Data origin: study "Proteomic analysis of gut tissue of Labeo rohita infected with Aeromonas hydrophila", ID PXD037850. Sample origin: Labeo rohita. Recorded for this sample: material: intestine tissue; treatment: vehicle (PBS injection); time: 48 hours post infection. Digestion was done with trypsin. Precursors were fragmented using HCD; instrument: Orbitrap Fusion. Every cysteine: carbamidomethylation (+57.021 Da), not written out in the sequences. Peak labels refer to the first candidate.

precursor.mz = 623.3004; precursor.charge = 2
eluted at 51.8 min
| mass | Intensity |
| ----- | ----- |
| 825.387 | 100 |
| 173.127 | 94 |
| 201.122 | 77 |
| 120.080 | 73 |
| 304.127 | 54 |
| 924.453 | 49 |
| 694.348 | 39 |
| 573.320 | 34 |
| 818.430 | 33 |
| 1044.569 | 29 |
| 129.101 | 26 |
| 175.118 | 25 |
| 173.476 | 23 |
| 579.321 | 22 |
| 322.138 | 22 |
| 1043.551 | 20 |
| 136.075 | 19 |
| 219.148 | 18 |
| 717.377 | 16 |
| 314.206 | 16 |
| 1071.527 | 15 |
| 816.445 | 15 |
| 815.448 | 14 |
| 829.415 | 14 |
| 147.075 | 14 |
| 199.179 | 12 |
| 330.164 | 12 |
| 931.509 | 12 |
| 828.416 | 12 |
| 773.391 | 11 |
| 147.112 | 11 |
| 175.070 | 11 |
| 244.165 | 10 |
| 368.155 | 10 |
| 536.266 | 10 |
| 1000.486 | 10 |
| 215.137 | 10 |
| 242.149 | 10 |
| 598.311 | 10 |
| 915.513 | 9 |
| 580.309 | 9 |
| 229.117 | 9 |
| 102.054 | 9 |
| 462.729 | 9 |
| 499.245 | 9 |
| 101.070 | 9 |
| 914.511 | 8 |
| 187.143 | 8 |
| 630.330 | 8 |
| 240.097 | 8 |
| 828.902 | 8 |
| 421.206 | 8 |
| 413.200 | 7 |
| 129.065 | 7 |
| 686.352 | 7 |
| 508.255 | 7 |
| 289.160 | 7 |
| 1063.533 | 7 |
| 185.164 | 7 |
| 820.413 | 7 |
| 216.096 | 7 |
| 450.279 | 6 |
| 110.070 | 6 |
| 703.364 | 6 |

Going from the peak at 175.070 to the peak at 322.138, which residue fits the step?
The spacing of 147.068 matches phenylalanine (F), whose residue mass is 147.068.

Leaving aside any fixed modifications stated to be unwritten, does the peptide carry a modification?
No, there is none to report.

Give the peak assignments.
y1 +R 175.118 | y3 +FK 450.279 | y4 +E 579.321 | y5 +D 694.348 | y6 +M 825.387 | y6 2+ 413.200 | y7 +V 924.453 | y7 2+ 462.729 | y8 +F 1071.527 | y8 2+ 536.266 | b2 +SS 175.070 | b3 +F 322.138 | b4 +V 421.206 | b3-H2O 304.127 | a2 147.075 | imm(E) 102.054 | imm(F) 120.080

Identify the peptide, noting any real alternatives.
1. SSFVMDEFKR, firm, 99%